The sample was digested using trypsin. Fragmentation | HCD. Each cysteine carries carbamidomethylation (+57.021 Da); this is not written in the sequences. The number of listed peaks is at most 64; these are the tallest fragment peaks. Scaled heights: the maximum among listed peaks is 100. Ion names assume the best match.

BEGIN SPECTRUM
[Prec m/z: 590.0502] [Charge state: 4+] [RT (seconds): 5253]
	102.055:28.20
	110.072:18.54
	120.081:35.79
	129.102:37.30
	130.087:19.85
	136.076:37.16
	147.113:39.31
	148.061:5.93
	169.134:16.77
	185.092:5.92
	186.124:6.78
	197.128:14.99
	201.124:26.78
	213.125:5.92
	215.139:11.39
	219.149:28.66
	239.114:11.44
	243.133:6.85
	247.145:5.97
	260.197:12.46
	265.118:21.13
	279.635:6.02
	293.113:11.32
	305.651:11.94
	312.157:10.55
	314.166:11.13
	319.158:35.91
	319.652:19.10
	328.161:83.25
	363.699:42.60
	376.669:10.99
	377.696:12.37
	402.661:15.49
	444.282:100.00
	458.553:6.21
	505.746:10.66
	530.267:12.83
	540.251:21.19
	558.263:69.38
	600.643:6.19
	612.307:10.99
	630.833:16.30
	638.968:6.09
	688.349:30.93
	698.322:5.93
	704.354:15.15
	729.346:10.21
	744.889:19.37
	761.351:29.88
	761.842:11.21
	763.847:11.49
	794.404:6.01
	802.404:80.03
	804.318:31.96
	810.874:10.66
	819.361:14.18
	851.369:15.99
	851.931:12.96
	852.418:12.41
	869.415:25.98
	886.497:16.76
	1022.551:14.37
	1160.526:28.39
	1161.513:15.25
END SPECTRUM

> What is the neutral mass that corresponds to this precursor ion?
From (m/z − 1.00728) × 4 we get 2356.172 Da.

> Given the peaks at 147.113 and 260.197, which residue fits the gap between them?
The distance between the peaks is 113.084, which fits the residue mass of leucine or isoleucine (L/I), 113.084.

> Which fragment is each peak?
147.113 y1 | 260.197 y2 | 444.282 y4 | 1022.551 y9 | 630.833 y11^2 | 688.349 y12^2 | 744.889 y13^2 | 802.404 y14^2 | 851.931 y15^2 | 600.643 y16^3 | 558.263 b5 | 279.635 b5^2 | 328.161 b6^2 | 377.696 b7^2 | 869.415 b8 | 129.102 y1-H2O | 130.087 y1-NH3 | 704.354 y6-H2O | 540.251 b5-H2O | 319.158 b6-H2O^2 | 319.652 b6-NH3^2 | 530.267 a5 | 169.134 int(PV-CO) | 185.092 int(SP) | 197.128 int(PV) | 201.124 int(SL) | 239.114 int(TH) | 312.157 int(PVD) | 102.055 immonium E | 110.072 immonium H | 136.076 immonium Y

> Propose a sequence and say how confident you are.
GERQSPVDIDTHTAKYDPSLK 0.99